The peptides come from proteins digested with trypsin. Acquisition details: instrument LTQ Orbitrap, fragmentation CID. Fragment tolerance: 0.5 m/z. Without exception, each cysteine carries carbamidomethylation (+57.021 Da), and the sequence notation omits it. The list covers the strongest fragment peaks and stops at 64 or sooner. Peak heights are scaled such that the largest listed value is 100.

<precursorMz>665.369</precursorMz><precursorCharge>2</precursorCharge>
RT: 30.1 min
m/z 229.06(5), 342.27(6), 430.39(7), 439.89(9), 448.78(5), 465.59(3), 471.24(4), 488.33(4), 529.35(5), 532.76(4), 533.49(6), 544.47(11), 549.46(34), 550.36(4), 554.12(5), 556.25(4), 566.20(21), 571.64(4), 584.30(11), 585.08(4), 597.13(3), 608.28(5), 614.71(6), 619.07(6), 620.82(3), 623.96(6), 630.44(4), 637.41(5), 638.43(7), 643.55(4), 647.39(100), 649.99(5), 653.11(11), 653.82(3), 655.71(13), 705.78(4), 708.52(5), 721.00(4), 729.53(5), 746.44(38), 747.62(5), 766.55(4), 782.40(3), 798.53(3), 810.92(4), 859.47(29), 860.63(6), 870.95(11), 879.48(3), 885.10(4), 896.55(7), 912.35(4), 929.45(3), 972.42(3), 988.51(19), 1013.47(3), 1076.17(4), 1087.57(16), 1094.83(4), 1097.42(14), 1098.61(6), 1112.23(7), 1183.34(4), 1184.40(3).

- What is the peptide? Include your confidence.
  EIVELVNDTVAK, probability 99%

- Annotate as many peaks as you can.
  * 647.39 = y6
* 746.44 = y7
* 859.47 = y8
* 988.51 = y9
* 1087.57 = y10
* 544.47 = y10^2+
* 342.27 = b3
* 471.24 = b4
* 584.30 = b5
* 912.35 = b8
* 1013.47 = b9
* 566.20 = b5-18
* 556.25 = a5
* 747.62 = y7 iso1
* 860.63 = y8 iso1

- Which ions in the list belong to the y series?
  y6, y7, y8, y9 and y10.

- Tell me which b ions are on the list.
  b3, b4, b5, b8 and b9.

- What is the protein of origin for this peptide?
  Prokaryotic-type class I peptide chain release factors domain-containing protein (Tb10.70.7440, Q38CG3), residues 594 to 605.

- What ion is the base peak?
  That's y6 at m/z 647.39, in other words the last 6 residues (NDTVAK), charge 1+.